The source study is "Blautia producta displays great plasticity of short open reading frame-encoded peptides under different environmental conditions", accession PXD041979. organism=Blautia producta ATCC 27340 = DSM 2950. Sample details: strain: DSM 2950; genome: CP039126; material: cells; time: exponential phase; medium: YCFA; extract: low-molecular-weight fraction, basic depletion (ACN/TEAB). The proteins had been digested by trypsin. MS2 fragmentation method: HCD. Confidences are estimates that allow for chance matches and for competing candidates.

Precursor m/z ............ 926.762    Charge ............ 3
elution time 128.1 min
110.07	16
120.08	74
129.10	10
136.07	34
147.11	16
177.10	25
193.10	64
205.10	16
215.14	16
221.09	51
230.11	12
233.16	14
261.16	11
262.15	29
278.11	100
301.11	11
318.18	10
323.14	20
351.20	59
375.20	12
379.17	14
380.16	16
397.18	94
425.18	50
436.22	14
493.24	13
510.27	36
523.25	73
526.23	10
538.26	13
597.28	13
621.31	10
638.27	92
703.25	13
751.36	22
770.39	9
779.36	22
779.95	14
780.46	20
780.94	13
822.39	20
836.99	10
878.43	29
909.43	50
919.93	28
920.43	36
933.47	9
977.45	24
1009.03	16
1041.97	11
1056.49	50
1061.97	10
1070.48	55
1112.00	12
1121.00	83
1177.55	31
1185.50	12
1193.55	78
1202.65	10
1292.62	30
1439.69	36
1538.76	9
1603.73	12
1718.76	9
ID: GYGFITGEDGQDVFVHFSAIN(deam)GDGFK
ID confidence: 99%
PTMs: deamidation on N21; Formula: C127H176N30O41; Intensity explained: 81%; Bonds covered: 20 of 25; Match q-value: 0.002; From protein: Cold-shock protein (GXM18_07700, A0ABX6J5K1); Protein positions: 14-39; Observed mass: 2777.264 Da; Order not shown by the fragments: G1-Y2, G10-D12, G22-D23, G24-F25
Annotation: 278.11 b3, 397.18 a4, 638.27 y6, 1121.00 y21^2+, 1193.55 y11, 120.08 imm F, 523.25 y5, 193.10 a2, 351.20 y3, 1070.48 y20^2+, 221.09 b2, 1056.49 y10, 909.43 y9, 425.18 b4, 510.27 a5, 1439.69 y13, 920.43 y17^2+ isotope, 136.07 imm Y, 1177.55 y22^2+, 1292.62 y12, 919.93 y17^2+, 177.10 int. GF-CO, 977.45 y18^2+, 751.36 y7, 822.39 y8, 110.07 imm H, 147.11 y1, 215.14 int. IT, 205.10 int. GF, 233.16 int. FI-CO, 538.26 b5, 597.28 y11^2+, 1112.00 y21-H2O^2+, 1041.97 y19^2+, 301.11 int. DGQ, 261.16 int. FI, 1061.97 y20-NH3^2+, 129.10 y1-H2O, 318.18 int. GFI, 1538.76 y14